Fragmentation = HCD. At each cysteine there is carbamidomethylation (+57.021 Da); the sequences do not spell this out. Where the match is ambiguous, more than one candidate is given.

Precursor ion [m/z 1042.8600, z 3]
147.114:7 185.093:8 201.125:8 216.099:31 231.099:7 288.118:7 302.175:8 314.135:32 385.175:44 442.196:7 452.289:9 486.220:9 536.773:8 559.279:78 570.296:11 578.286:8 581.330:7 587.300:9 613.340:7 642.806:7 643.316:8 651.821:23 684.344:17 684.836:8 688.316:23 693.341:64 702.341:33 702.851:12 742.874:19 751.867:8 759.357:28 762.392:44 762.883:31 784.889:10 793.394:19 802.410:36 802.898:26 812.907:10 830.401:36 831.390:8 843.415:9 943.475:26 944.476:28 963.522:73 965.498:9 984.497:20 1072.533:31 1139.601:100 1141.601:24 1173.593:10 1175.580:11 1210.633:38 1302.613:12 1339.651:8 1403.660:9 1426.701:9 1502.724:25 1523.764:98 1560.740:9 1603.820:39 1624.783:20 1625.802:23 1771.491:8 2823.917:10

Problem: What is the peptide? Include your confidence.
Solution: SQLQRTETGATETVTPSEAPVLAAEPEADK
ID confidence: 99%

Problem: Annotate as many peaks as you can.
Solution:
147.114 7 y1
185.093 8 int(PS)
201.125 8 int(TV)
216.099 31 b2
231.099 7 int(TE)
288.118 7 int(ETG)
302.175 8 none
314.135 32 int(PSE)
385.175 44 int(PSEA)
442.196 7 none
452.289 9 int(PVLAA)
486.220 9 none
536.773 8 b10^2
559.279 78 y5
570.296 11 y11^2
578.286 8 b11-H2O^2
581.330 7 int(PVLAAE)
587.300 9 b11^2
613.340 7 b5
642.806 7 b12-H2O^2
643.316 8 b12-NH3^2
651.821 23 b12^2
684.344 17 none
684.836 8 none
688.316 23 y6
693.341 64 b13-H2O^2
702.341 33 b13^2
702.851 12 none
742.874 19 b14-H2O^2
751.867 8 b14^2
759.357 28 y7
762.392 44 y15^2
762.883 31 none
784.889 10 none
793.394 19 b15-H2O^2
802.410 36 b15^2
802.898 26 none
812.907 10 y16^2
830.401 36 y8
831.390 8 none
843.415 9 b7
943.475 26 y9
944.476 28 b8
963.522 73 none
965.498 9 none
984.497 20 none
1072.533 31 b10
1139.601 100 y11
1141.601 24 none
1173.593 10 b11
1175.580 11 b23-H2O^2
1210.633 38 y12
1302.613 12 b12
1339.651 8 y13
1403.660 9 b13
1426.701 9 y14
1502.724 25 b14
1523.764 98 y15
1560.740 9 none
1603.820 39 b15
1624.783 20 y16
1625.802 23 none
1771.491 8 none
2823.917 10 none

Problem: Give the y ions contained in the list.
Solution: y1, y5, y6, y7, y8, y9, y11, y12, y13, y14, y15 and y16.

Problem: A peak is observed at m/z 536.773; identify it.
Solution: m/z 536.773 is identified as b10^2, representing the first 10 residues (SQLQRTETGA), charge 2+.

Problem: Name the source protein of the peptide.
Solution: Thioredoxin domain-containing protein 5 (TXNDC5, Q8NBS9), residues 292 to 321.